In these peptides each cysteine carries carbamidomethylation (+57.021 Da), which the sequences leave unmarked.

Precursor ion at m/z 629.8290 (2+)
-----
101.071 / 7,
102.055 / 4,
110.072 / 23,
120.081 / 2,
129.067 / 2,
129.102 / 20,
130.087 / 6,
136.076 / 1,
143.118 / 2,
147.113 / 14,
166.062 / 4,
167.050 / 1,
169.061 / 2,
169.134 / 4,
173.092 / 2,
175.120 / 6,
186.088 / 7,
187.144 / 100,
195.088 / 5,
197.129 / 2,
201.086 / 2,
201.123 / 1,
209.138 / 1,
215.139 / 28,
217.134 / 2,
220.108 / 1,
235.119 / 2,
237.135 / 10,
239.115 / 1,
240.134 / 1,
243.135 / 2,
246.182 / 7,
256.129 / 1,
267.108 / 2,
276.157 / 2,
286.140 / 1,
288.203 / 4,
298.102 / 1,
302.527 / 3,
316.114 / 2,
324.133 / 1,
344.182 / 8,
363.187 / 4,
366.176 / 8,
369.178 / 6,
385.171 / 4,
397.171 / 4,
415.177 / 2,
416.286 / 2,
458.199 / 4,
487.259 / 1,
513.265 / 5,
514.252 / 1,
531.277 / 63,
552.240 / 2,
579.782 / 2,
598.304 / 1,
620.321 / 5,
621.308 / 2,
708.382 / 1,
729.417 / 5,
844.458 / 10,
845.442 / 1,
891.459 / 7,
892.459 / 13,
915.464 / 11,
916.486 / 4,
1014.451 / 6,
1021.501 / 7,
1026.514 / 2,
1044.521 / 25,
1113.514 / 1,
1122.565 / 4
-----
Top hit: TIEADVVPASEK
Reliability: 0.99
Molecular formula: C54H91N13O21
Calculated mass: 1257.6452 Da
Precursor error: -1.4 ppm
Intensity explained: 59%
Bond coverage: 7 of 11
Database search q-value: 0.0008
From protein: Potassium channel beta chain (FRAAL5130, Q0RFH3)
Precursor neutral mass: 1257.643 Da
Residues the ladder does not order: T1-I2, A4-D5, P8-A9
Annotation: imm E (102.055) | y1-H2O (129.102) | y1-NH3 (130.087) | y1 (147.113) | internal EA-CO (173.092) | a2 (187.144) | b2-H2O (197.129) | internal EA (201.086) | b2 (215.139) | internal IE (243.135) | internal PAS (256.129) | y2 (276.157) | internal ADV (286.140) | internal EAD-H2O (298.102) | internal EAD (316.114) | b3 (344.182) | y3 (363.187) | internal PASE (385.171) | y5-H2O (513.265) | y5-NH3 (514.252) | y5 (531.277) | y7 (729.417) | y10-H2O (1026.514) | y10 (1044.521)

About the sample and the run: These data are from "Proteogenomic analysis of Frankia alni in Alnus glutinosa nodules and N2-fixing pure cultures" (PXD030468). The sample analysed here came from Frankia alni. Protease used: trypsin. Instrument of acquisition: Q Exactive HF.